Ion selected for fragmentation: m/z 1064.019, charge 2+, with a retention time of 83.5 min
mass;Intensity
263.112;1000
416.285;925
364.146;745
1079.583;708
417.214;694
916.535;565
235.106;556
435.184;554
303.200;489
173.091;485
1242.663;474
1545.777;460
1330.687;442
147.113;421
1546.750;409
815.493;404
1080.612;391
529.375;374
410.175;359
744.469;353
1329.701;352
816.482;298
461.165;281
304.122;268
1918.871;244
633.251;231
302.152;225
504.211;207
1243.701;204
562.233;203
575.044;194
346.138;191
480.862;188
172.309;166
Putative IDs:
  ATFDFSESYYTANTILGVK, very high, 99%
Molecular formula: C98H143N21O32
Intensity explained: 54%
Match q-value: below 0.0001
Species: Streptococcus pneumoniae
Residues whose order the peaks leave open: A1-T2, F3-D4, S6-E7, N13-T14, G17-V18
Peak annotations: 416.285 is y4+; 364.146 is internal TFD; 916.535 is y9+; 235.106 is internal FS; 435.184 is b4+; 303.200 is y3+; 173.091 is b2+; 1242.663 is y11+; 1545.777 is y14+; 147.113 is y1+; 815.493 is y8+; 529.375 is y5+; 744.469 is y7+; 1329.701 is y12+; 302.152 is b3-H2O+; 346.138 is internal TFD-H2O

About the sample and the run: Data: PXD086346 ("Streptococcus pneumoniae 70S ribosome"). Derived from Streptococcus pneumoniae TIGR4. Conditions of this sample: strain: TIGR4; material: purified 70S ribosome; genotype: wild type; extract: in-gel trypsin digest, three gel slices. Digestion of the proteins employed trypsin. Data acquired on Q Exactive HF.